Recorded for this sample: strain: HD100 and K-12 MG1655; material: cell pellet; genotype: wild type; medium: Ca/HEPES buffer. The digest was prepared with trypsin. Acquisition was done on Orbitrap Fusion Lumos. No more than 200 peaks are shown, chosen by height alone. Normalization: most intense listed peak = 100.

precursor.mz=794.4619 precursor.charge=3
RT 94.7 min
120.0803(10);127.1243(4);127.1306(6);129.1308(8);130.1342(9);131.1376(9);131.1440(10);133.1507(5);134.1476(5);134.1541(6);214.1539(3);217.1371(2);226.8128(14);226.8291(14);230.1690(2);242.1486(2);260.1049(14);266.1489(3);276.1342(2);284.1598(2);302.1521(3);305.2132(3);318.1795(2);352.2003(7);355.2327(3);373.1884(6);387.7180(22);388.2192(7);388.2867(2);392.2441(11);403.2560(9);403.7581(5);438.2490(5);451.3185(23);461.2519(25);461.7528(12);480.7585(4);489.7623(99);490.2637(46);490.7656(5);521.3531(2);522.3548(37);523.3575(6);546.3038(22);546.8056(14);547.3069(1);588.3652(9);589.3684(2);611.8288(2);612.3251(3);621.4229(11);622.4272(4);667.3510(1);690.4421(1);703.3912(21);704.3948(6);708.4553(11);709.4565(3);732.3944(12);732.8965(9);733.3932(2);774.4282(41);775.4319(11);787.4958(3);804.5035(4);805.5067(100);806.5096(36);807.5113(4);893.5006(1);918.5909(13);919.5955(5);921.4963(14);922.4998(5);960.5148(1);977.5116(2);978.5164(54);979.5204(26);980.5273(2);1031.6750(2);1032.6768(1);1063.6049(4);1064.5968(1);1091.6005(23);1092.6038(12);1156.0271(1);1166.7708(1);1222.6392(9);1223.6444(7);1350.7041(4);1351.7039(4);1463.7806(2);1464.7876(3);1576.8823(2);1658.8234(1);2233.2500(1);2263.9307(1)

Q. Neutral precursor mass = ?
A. Subtract 1.00728 from the m/z and multiply the result by 3: 2380.364 Da.

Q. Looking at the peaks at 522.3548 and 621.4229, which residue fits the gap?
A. That is a gap of 99.0681, so it matches valine (V) (residue mass 99.0684).

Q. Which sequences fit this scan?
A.
- [+304.2071]-SPVDAFGLMQLLPSVAK[+304.2071] | high, 99%

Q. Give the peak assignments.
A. y1 at 451.3185 | y2 at 522.3548 | y3 at 621.4229 | y4 at 708.4553 | y5 at 805.5067 | y5++ at 403.2560 | y6 at 918.5909 | y7 at 1031.6750 | b1 at 392.2441 | b3 at 588.3652 | b4 at 703.3912 | b5 at 774.4282 | b6 at 921.4963 | b7 at 978.5164 | b8 at 1091.6005 | b9 at 1222.6392 | b10 at 1350.7041 | b11 at 1463.7806 | y4-H2O at 690.4421 | y5-H2O at 787.4958 | b7-H2O at 960.5148 | a6 at 893.5006 | a8 at 1063.6049 | internal QL-CO at 214.1539 | internal QL at 242.1486 | internal MQ at 260.1049 | internal PSV-H2O at 266.1489 | internal AFG at 276.1342 | internal PSV at 284.1598 | internal GLM at 302.1521 | internal FGL at 318.1795 | internal QLL at 355.2327 | internal LMQ at 373.1884 | imm. F at 120.0803 | whole tag at 305.2132 | reporter at 127.1243 | reporter at 127.1306 | reporter at 129.1308 | reporter at 130.1342 | reporter at 131.1376 | reporter at 131.1440 | reporter at 133.1507 | reporter at 134.1476 | reporter at 134.1541 | y5++ iso1 at 403.7581 | y2 iso1 at 523.3575 | b3 iso1 at 589.3684 | y3 iso1 at 622.4272 | b4 iso1 at 704.3948 | y4 iso1 at 709.4565 | b5 iso1 at 775.4319 | y5 iso1 at 806.5096 | y5 iso2 at 807.5113 | y6 iso1 at 919.5955 | b6 iso1 at 922.4998 | b7 iso1 at 979.5204 | b7 iso2 at 980.5273 | y7 iso1 at 1032.6768 | b8 iso1 at 1092.6038 | b9 iso1 at 1223.6444 | b10 iso1 at 1351.7039 | b11 iso1 at 1464.7876

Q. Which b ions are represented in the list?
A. b1, b3, b4, b5, b6, b7, b8, b9, b10 and b11.

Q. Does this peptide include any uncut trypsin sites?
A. The peptide contains none.